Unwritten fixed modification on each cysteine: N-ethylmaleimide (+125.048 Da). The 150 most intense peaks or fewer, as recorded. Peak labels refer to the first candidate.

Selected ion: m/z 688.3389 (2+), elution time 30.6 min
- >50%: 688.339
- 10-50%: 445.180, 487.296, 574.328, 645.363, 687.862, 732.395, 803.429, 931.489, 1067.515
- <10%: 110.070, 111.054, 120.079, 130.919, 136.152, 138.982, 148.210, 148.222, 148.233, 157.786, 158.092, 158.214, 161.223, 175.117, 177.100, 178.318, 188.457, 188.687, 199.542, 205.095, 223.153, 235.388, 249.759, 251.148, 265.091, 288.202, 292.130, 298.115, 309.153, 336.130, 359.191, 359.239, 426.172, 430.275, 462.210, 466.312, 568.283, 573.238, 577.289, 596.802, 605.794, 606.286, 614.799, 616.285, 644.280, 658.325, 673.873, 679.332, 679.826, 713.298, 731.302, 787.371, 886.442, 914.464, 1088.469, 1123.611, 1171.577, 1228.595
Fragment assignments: 110.070 [immonium H] | 120.079 [immonium F] | 158.092 [y1-NH3] | 175.117 [y1] | 177.100 [a2] | 205.095 [b2] | 288.202 [y2] | 292.130 [b3] | 298.115 [int GSH[Oxidation]] | 359.239 [y3] | 426.172 [int GSH[Oxidation]Q] | 430.275 [y4] | 445.180 [b4] | 487.296 [y5] | 573.238 [b5] | 574.328 [y6] | 577.289 [y12-H2O^2+] | 605.794 [y13-H2O^2+] | 606.286 [y13-NH3^2+] | 614.799 [y13^2+] | 644.280 [b6] | 645.363 [y7] | 679.332 [prec-H2O^2+] | 679.826 [prec-NH3^2+] | 688.339 [prec^2+] | 713.298 [b7-H2O] | 731.302 [b7] | 732.395 [y8] | 803.429 [y9] | 914.464 [y10-NH3] | 931.489 [y10] | 1067.515 [y11-NH3] | 1088.469 [b12] | 1171.577 [y12] | 1228.595 [y13]
Putative peptide: FGSH[Oxidation]QASASGAALR
Probability correct: 90%
Chemical formula: C57H90N20O20
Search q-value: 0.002
Residues the ladder does not order: none

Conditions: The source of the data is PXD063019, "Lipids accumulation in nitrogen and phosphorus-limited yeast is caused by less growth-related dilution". The study's record names Yarrowia lipolytica and Rhodotorula toruloides. Sample conditions: strain: IFO0880; material: cells; method: label-free data-dependent acquisition, Orbitrap Fusion Lumos. The proteins were cleaved with trypsin. Fragmentation mode: HCD.